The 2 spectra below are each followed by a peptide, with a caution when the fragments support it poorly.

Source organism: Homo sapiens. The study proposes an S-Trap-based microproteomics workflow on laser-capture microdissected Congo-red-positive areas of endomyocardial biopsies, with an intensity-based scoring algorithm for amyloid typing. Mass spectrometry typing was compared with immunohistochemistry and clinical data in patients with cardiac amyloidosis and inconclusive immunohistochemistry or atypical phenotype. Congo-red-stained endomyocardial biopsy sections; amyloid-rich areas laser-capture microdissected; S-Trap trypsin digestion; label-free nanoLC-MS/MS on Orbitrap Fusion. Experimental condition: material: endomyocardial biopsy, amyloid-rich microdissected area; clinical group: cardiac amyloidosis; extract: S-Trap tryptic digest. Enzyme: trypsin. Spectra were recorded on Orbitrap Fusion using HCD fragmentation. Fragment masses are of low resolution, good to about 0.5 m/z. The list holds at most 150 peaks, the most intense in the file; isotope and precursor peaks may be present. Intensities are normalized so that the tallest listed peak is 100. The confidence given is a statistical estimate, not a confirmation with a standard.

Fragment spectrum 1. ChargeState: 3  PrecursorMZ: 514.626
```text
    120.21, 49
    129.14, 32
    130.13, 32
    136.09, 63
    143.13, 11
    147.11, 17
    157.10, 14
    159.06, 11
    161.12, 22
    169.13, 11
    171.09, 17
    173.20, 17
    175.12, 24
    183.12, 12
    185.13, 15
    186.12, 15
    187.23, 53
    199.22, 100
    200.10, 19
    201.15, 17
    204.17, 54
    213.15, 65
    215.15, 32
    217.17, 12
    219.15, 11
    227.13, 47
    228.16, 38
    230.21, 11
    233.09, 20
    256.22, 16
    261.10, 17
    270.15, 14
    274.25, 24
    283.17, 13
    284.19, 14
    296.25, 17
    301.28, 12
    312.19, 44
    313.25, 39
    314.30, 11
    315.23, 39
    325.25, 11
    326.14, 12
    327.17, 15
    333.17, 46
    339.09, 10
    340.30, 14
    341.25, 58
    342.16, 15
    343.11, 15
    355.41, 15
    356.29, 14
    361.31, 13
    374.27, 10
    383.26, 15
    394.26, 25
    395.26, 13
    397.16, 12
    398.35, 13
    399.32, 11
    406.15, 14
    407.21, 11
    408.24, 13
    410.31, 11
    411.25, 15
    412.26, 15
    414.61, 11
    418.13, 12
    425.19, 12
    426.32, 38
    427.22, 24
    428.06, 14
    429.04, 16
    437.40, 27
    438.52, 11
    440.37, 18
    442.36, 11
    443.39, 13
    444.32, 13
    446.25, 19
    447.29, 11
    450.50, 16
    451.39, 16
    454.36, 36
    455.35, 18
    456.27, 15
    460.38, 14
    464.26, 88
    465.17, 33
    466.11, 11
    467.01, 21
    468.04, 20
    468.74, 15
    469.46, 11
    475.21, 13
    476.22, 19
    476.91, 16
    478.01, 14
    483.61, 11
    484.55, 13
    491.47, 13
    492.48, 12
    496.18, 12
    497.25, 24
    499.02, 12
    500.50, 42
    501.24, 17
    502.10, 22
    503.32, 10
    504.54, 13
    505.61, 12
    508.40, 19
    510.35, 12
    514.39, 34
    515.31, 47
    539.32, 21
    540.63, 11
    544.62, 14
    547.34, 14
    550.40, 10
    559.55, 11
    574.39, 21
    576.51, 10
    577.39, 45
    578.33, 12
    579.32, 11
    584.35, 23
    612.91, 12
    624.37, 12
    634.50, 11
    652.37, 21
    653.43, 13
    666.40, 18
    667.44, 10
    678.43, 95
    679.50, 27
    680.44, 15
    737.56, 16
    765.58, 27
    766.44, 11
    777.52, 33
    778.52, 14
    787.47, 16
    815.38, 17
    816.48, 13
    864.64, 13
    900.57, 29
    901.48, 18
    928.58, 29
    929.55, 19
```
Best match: LIGGLPDVVTIMEGK (0.99)
Modifications: none
Intensity explained: 27%
Bonds covered: 12 of 14
What each peak is: y1+ = 147.11, y2+ = 204.17, y3+ = 333.17, y4+ = 464.26, y5+ = 577.39, y6+ = 678.43, y7+ = 777.52, b2+ = 227.13, b3+ = 284.19, b4+ = 341.25, b5+ = 454.36, b7+ = 666.40, b8+ = 765.58, b8++ = 383.26, b9+ = 864.64, y1-H2O+ = 129.14, a2+ = 199.22, a3+ = 256.22, y4+ 13C = 465.17, y5+ 13C = 578.33, y6+ 13C = 679.50, b8+ 13C = 766.44, y7+ 13C = 778.52

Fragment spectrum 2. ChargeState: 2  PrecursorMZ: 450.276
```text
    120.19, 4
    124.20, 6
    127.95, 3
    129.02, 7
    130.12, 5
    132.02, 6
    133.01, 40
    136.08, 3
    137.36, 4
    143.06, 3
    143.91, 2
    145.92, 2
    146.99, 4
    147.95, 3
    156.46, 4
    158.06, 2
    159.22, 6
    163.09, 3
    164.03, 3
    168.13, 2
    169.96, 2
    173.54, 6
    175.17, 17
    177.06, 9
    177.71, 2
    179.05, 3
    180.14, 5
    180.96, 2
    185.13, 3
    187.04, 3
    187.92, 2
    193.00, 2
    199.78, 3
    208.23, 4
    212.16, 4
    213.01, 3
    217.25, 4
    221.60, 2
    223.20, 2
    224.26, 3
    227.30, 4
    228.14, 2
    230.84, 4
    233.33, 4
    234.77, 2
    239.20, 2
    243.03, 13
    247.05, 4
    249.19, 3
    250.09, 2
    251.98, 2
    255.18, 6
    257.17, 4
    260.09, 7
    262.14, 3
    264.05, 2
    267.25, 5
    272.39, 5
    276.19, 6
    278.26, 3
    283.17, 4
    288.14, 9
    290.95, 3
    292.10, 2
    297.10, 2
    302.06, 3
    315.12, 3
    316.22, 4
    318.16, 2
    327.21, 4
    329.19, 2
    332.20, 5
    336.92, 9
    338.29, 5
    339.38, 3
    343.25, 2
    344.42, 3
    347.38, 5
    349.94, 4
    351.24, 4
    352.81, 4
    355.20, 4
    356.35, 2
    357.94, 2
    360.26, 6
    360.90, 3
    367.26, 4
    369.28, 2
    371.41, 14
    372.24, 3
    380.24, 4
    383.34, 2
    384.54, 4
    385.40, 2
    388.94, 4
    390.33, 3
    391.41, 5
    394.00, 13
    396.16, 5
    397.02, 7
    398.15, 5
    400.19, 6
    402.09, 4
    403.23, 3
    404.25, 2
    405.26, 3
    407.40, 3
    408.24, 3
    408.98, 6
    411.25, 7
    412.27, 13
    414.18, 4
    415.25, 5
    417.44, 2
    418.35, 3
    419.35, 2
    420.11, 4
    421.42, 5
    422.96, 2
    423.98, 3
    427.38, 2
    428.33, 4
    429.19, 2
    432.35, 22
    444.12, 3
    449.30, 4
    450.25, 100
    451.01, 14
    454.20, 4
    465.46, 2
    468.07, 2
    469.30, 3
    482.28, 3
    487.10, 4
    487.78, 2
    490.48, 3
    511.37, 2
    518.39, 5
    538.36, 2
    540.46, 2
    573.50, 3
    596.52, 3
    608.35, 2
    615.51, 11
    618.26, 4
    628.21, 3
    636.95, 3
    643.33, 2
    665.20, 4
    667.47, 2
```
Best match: not identified